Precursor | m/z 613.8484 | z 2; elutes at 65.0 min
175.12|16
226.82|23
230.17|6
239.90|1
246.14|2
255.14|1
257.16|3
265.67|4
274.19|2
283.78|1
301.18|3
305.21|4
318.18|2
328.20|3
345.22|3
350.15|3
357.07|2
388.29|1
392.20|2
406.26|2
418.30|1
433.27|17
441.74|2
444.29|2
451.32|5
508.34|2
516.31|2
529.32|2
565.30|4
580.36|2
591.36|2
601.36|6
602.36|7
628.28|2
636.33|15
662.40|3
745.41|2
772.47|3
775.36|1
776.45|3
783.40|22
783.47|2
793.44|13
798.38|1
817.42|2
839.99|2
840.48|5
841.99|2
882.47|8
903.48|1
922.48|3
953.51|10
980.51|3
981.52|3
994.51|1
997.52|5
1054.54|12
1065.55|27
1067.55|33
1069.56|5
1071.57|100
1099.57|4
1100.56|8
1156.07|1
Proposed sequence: [TMTpro]-EMAFVAVR
Conf.: 99%
Other contenders: none found
Formula: C49[13C]7H92N12[15N]2O14S
Calculated mass: 1225.6814 Da
Precursor error: +0.7 ppm
Bond coverage: 7 of 7
Peak annotations:
783.40,b4
175.12,y1
636.33,b3
793.44,y7
953.51,b6
882.47,b5
305.21,tag ion
565.30,b2
662.40,y6
257.16,y2-NH3
350.15,int MAF
328.20,y3-NH3
345.22,y3
274.19,y2
406.26,a1
591.36,y5
444.29,y4
318.18,int AFV

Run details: The proteins had been digested by trypsin. The instrument used was Orbitrap Fusion Lumos.